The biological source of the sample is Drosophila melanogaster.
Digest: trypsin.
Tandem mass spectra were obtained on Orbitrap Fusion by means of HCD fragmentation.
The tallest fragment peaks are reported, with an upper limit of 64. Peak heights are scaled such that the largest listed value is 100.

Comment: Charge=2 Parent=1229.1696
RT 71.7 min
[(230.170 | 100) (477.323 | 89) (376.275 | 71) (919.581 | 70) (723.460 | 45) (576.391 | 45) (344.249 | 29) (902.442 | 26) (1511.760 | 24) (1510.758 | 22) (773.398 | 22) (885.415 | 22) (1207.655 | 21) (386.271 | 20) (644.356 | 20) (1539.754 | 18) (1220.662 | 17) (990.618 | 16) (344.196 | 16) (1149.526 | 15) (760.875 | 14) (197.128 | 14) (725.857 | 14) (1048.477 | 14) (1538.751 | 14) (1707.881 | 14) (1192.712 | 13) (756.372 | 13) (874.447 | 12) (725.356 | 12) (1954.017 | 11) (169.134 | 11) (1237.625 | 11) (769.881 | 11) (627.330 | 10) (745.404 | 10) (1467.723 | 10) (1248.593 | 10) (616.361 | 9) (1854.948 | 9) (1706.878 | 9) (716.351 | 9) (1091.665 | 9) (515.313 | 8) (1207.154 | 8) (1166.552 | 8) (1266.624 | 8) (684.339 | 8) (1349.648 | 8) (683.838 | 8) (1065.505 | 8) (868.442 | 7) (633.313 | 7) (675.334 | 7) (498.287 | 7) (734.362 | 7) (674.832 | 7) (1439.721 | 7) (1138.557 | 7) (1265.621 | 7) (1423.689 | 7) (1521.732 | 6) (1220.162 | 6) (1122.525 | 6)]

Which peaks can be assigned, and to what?
169.134 is int(PV-28); 197.128 is int(PV); 230.170 is cleaved tag; 344.196 is int(PVF); 376.275 is y(1); 386.271 is b(1); 477.323 is y(2); 498.287 is b(2)-17; 515.313 is b(2); 576.391 is y(3); 616.361 is a(3); 627.330 is b(3)-17; 633.313 is b(8)^2+; 644.356 is b(3); 674.832 is b(9)-18^2+; 675.334 is b(9)-18^2+ isotope; 683.838 is b(9)^2+; 684.339 is b(9)^2+ isotope; 723.460 is y(4); 725.356 is b(10)-18^2+; 725.857 is b(10)-18^2+ isotope; 734.362 is b(10)^2+; 745.404 is a(4); 756.372 is b(4)-17; 760.875 is b(11)-18^2+; 769.881 is b(11)^2+; 773.398 is b(4); 874.447 is a(5); 885.415 is b(5)-17; 902.442 is b(5); 919.581 is y(6); 990.618 is y(7); 1048.477 is b(6)-17; 1065.505 is b(6); 1091.665 is y(8); 1138.557 is a(7); 1149.526 is b(7)-17; 1166.552 is b(7); 1192.712 is y(9); 1220.162 is precursor-18^2+; 1220.662 is precursor-17^2+; 1237.625 is a(8); 1248.593 is b(8)-17; 1265.621 is b(8); 1266.624 is b(8) isotope; 1349.648 is b(9)-17; 1439.721 is a(10); 1467.723 is b(10); 1510.758 is a(11); 1511.760 is a(11) isotope; 1521.732 is b(11)-17; 1538.751 is b(11); 1539.754 is b(11) isotope

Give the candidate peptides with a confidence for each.
[+229.1629]-REEEEYTVTTAPVFVTK[+229.1629] 0.99

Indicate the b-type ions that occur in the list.
b1, b2, b3, b4, b5, b6, b7, b8, b9, b10 and b11.

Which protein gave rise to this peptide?
Titin (sls, Q9I7U4), residues 1813 to 1829.